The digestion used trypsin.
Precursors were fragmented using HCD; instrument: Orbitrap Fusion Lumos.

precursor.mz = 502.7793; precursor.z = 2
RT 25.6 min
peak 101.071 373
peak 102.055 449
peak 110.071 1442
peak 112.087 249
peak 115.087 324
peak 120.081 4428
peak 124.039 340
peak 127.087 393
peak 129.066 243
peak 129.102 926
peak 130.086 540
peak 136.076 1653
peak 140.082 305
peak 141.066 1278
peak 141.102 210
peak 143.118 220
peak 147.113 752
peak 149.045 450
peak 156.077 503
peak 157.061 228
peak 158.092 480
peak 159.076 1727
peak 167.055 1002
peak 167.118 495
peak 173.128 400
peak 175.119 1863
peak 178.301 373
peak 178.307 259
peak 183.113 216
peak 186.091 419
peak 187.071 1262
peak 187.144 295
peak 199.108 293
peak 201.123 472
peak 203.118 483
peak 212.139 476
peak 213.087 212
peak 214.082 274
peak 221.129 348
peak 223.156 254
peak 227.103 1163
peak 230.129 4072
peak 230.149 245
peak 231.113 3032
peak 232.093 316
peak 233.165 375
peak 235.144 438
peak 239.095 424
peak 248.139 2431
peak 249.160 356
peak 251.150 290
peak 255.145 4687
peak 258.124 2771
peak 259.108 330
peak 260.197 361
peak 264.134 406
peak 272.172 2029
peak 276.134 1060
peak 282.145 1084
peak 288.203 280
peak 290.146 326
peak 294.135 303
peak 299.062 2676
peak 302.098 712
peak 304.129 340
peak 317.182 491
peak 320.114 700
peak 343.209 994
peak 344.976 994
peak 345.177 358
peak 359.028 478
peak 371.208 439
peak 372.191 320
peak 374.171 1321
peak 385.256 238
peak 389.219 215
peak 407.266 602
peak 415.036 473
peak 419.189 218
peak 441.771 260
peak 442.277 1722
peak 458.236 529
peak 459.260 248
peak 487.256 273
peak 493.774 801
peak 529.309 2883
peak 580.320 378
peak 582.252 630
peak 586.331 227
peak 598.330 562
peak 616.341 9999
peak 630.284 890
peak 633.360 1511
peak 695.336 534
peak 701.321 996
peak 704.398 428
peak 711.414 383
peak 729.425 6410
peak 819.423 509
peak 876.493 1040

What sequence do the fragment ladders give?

The uncharged mass of the precursor at m/z 502.7793 (2+) is 1003.544 Da.

Start at 19.018 (water plus a proton) and follow the y series from the C-terminus:
y1 175.119: +156.101 = R
y2 272.172: +97.053 = P
y3 385.256: +113.084 = L/I
y4 442.277: +57.021 = G
y5 529.309: +87.032 = S
y6 616.341: +87.032 = S
y7 729.425: +113.084 = L/I
y8 876.493: +147.068 = F
From the last y ion up to MH+: 128.06 = Q

The b ladder begins at 1.007 (a proton) and is read from the N-terminus:
b2 276.134: +275.127 = tentatively F + Q, or K + M(+15.99), order unknown
b3 389.219: +113.085 = L/I

With a calculated mass of 1003.545 Da, QFISSGLPR is the matched peptide. Telling L from I takes more than these masses.

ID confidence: 0.99
Explained peaks: 101.071 a1+ | 112.087 imm. R-NH3 | 120.081 imm. F | 158.092 y1-NH3+ | 173.128 IS-CO internal | 175.119 y1+ | 183.113 IS-H2O internal | 201.123 IS internal | 214.082 SSG-H2O internal | 232.093 SSG internal | 248.139 a2+ | 255.145 y2-NH3+ | 258.124 b2-H2O+ | 259.108 b2-NH3+ | 272.172 y2+ | 276.134 b2+ | 345.177 ISSG internal | 371.208 b3-H2O+ | 372.191 b3-NH3+ | 385.256 y3+ | 389.219 b3+ | 442.277 y4+ | 458.236 b4-H2O+ | 493.774 p-H2O++ | 529.309 y5+ | 598.330 y6-H2O+ | 616.341 y6+ | 711.414 y7-H2O+ | 729.425 y7+ | 876.493 y8+